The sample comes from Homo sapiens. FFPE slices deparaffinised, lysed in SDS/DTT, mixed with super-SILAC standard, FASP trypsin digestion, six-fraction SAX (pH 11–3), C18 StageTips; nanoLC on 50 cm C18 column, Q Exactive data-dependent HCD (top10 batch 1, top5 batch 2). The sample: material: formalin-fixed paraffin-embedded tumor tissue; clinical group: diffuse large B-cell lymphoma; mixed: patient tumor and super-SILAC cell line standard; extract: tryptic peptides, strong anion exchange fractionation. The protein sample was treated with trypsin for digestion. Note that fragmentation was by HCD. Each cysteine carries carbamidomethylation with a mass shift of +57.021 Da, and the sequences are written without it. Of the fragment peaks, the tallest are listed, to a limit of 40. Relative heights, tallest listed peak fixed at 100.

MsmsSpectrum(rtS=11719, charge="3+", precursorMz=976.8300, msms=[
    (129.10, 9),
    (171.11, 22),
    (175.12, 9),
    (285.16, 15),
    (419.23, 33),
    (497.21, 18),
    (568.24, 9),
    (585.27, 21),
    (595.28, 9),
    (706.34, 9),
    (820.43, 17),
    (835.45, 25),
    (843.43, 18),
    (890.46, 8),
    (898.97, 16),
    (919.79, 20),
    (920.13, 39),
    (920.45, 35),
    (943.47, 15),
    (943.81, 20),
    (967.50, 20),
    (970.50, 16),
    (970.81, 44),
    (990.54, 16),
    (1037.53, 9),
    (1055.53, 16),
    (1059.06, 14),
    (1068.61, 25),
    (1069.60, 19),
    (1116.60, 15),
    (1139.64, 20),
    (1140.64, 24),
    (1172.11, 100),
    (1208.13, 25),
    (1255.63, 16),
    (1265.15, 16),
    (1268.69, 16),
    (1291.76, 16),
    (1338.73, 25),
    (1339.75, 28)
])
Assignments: 419.23 (y4), 706.34 (y7), 890.46 (y9), 1037.53 (y10), 820.43 (y16 2+), 990.54 (y19 2+), 1059.06 (y20 2+), 1172.11 (y22 2+), 919.79 (y26 3+), 171.11 (b2), 285.16 (b3), 585.27 (b6), 129.10 (y1-H2O), 1255.63 (y24-H2O 2+), 497.21 (b5-NH3), 568.24 (b6-NH3), 843.43 (b16-NH3 2+), 970.50 (precursor-H2O 3+), 970.81 (precursor-NH3 3+), 920.13 (y26 3+ M+1)
Best match: VANDNAPEHALRPGFLSTFALATDQGSK picked at isotope +1 (confidence 75%); alternatively VANDN[Deamidated]APEHALRPGFLSTFALATDQGSK (confidence 10%)
A deamidated peptide is hard to tell from a heavier isotope of the unmodified one.
Source protein: Ragulator complex protein LAMTOR3 (LAMTOR3, Q9UHA4) | Protein's organism: Homo sapiens